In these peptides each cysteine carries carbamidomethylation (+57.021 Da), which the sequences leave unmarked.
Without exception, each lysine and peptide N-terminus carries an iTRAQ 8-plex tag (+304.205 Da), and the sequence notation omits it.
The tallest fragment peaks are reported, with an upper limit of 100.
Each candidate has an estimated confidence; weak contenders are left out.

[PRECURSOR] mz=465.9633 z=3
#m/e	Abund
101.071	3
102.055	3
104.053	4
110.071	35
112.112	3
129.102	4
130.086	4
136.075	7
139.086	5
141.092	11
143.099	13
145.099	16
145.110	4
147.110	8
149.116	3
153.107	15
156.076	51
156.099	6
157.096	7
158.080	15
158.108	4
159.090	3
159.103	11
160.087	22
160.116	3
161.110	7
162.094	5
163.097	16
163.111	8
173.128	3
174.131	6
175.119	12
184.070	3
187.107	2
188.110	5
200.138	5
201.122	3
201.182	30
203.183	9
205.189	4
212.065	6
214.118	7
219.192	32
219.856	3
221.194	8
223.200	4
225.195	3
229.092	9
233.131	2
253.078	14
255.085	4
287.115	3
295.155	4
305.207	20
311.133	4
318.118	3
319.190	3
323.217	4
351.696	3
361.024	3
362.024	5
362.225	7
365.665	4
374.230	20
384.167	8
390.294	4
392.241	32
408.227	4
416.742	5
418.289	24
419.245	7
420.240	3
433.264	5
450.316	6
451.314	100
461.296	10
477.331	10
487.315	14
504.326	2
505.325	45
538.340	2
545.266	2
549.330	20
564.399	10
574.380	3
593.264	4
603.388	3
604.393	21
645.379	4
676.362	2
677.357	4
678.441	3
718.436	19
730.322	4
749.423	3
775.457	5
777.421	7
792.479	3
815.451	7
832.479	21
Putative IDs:
#1 SIVNNIK, near certain
Mods: only the fixed ones
Elemental formula: C48[13C]14H110N16[15N]2O17
Cleavages seen: 6 of 6
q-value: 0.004
Order not fixed by the main ion series: none
Assignments:
392.241 b1
451.314 y1
477.331 a2
487.315 b2-H2O
505.325 b2
564.399 y2
604.393 b3
678.441 y3
718.436 b4
775.457 y4-NH3
792.479 y4
815.451 b5-NH3
832.479 b5

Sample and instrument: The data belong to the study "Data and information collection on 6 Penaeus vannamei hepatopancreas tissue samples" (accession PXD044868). The specimen is from Penaeus vannamei. Proteolytic enzyme: trypsin. Instrument of acquisition: Q Exactive HF.